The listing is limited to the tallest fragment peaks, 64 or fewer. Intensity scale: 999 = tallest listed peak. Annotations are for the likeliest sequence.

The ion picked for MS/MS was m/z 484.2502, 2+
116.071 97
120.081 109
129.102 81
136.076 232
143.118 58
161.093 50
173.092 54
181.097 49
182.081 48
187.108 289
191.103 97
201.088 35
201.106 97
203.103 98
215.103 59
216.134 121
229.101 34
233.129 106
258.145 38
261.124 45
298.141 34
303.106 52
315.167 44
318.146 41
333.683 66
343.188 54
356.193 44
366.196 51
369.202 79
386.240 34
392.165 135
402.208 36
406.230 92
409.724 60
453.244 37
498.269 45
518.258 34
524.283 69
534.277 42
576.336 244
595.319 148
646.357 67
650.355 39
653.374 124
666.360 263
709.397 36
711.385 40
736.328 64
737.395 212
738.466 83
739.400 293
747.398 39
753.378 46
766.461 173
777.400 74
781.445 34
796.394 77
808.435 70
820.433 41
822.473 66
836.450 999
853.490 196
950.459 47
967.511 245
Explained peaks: y_2 +TA 191.103, y_4 +SK 406.230, y_6 +GL 576.336, y_7 +Y 739.400, y_8 +P 836.450, b_2 +MP 229.101, b_3 +Y 392.165, b_7 777.400, y_2-H2O 173.092, y_8-H2O++ 409.724, a_2 201.106, internal GLS 258.145, internal PYG 318.146, internal GLSK 386.240, internal PYGLS 518.258, internal PYGLSK 646.357, immonium Y 136.076
Best candidate: MPYGLSKTA
Confidence: 99%
Error: +1.4 ppm | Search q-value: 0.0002 | From protein: AT-rich interactive domain-containing protein 4A (ARID4A, P29374) | Species: Homo sapiens | Precursor neutral mass: 966.486 Da | Residues the ladder does not order: G4-L5, S6-K7, T8-A9

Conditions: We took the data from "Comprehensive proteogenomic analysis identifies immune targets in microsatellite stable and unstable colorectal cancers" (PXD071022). Sample source (organism): Homo sapiens. Sample conditions: material: primary tumor tissue (colon); clinical group: colorectal adenocarcinoma; extract: HLA class I peptides (W6/32 immunoprecipitation). Digestion protocol: none (no protease). The data come from Orbitrap Ascend.